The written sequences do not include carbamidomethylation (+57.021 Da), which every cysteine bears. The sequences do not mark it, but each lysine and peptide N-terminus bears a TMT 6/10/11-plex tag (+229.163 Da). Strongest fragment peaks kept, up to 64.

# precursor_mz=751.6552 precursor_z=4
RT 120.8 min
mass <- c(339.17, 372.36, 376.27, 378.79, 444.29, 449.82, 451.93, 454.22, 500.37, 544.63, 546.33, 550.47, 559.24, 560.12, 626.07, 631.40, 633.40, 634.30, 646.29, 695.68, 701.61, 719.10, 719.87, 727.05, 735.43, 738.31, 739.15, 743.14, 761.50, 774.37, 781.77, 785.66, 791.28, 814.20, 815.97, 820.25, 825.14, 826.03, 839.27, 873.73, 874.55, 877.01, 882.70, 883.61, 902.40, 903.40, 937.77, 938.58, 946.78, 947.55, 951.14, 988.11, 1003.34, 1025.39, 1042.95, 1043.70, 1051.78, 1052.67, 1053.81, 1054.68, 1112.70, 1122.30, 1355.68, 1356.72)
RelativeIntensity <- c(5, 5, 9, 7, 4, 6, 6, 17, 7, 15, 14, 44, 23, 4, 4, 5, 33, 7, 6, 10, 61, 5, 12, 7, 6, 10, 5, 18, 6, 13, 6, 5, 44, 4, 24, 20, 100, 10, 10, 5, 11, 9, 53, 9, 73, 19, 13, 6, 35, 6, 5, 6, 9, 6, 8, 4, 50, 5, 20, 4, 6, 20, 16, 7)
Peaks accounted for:
376.27: y1
546.33: y3
633.40: y4
761.50: y5
449.82: y6++
825.14: y13++
550.47: y13+++
882.70: y14++
946.78: y15++
1003.34: y16++
1051.78: y17++
701.61: y17+++
444.29: b2
559.24: b3
646.29: b4
774.37: b5
902.40: b6
1112.70: b8
1355.68: b10
988.11: b16++
1053.81: b17++
1122.30: b18++
791.28: b19+++
820.25: b20+++
839.27: b21+++
877.01: b22+++
815.97: y13-H2O++ or y20+++
560.12: b3 isotope
634.30: y4 isotope
903.40: b6 isotope
1356.72: b10 isotope
Plausible peptides:
1) DVDSQQPLQDPVGRPIMHQSGIK [secure]
Modifications: only the fixed ones | Molecular formula: C124[13C]8H217N35[15N]2O40S | Precursor mass error: -3.2 ppm | Bond coverage: 16 of 22 | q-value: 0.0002 | From protein: aldehyde oxidase (Aox3, A0A8I5ZQJ3) | Location: 582-604 | Species: Rattus norvegicus | Precursor neutral mass: 3002.592 Da

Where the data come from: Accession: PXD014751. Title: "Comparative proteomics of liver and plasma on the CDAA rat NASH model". This sample is of Rattus norvegicus origin. The sample: strain: Han Wistar (RjHan:WI); time: 12 weeks on diet; diet: CDAA and CSAA animals mixed in one TMT plex. For digestion, trypsin was used. Recorded with CID fragmentation (instrument: Orbitrap Fusion Lumos). The fragment scans are low resolution (about ±0.5 m/z).